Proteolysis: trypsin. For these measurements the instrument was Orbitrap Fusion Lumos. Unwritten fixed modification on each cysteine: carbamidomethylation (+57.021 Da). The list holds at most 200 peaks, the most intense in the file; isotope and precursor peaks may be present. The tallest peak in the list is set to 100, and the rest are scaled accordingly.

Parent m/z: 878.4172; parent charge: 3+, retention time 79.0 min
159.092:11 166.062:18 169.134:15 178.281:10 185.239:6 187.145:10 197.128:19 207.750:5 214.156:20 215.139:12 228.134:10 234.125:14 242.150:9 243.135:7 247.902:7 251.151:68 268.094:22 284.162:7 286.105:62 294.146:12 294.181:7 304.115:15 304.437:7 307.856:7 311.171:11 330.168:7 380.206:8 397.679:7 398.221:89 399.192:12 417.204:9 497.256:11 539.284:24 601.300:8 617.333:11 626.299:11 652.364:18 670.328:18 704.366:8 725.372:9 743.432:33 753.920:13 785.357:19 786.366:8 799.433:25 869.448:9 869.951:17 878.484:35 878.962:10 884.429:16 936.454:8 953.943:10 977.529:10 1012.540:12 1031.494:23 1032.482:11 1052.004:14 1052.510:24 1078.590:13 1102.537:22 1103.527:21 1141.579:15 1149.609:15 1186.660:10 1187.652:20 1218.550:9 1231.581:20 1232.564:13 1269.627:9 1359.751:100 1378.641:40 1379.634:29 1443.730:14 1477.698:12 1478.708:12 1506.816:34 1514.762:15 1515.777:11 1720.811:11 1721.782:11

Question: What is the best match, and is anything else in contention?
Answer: DSTLNPVWNEVFEAFVDNSHGQK - 0.99

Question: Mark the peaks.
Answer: [(159.092, "W immonium"), (286.105, "b3-H2O"), (304.115, "b3"), (311.171, "internal NPV"), (399.192, "b4-H2O"), (417.204, "b4"), (497.256, "internal NPVW"), (626.299, "internal PVWNE"), (670.328, "y6"), (785.357, "y7"), (786.366, "y7 isotope"), (884.429, "y8"), (953.943, "y16 2+"), (1031.494, "y9"), (1052.004, "y18 2+"), (1052.510, "y18 2+ isotope"), (1102.537, "y10"), (1231.581, "y11"), (1378.641, "y12"), (1379.634, "y12 isotope"), (1477.698, "y13"), (1478.708, "y13 isotope"), (1720.811, "y15")]

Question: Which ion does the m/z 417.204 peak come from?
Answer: The peak at m/z 417.204 belongs to b4, i.e. the first 4 residues (DSTL), charge 1+.

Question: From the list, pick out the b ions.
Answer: b3 and b4.

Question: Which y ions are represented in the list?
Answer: y6, y7, y8, y9, y10, y11, y12, y13, y15, y16 and y18.